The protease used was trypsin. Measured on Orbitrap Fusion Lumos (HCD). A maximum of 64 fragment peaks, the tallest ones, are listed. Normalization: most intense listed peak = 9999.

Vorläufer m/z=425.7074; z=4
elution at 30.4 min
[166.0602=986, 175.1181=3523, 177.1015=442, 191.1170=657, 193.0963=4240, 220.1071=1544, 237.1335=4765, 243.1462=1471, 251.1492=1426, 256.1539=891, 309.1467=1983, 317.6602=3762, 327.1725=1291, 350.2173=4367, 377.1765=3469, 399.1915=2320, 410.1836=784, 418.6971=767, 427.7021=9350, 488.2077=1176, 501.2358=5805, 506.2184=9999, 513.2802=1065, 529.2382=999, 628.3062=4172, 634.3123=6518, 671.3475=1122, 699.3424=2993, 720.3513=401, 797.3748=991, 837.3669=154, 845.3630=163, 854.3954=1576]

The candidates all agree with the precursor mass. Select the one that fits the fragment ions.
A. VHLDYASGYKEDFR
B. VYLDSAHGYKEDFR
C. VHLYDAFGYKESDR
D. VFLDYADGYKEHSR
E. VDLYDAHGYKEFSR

VHLYDAFGYKESDR (C). Ion types: b and y; matched: 6 for A, 1 for B, 15 for C, 1 for D and 1 for E.

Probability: 0.99
Annotated peaks: y(1) 175.12 | b(2) 237.13 | int HL 251.15 | y(5)-NH3 2+ 309.15 | y(5) 2+ 317.66 | b(3) 350.22 | y(3) 377.18 | y(6) 2+ 399.19 | y(7)-H2O 2+ 418.70 | y(7) 2+ 427.70 | y(4)-H2O 488.21 | y(8) 2+ 501.24 | y(4) 506.22 | b(4) 513.28 | int HLYD 529.24 | b(5) 628.31 | y(5) 634.31 | a(6) 671.35 | b(6) 699.34 | y(6) 797.37 | y(7)-NH3 837.37 | y(7) 854.40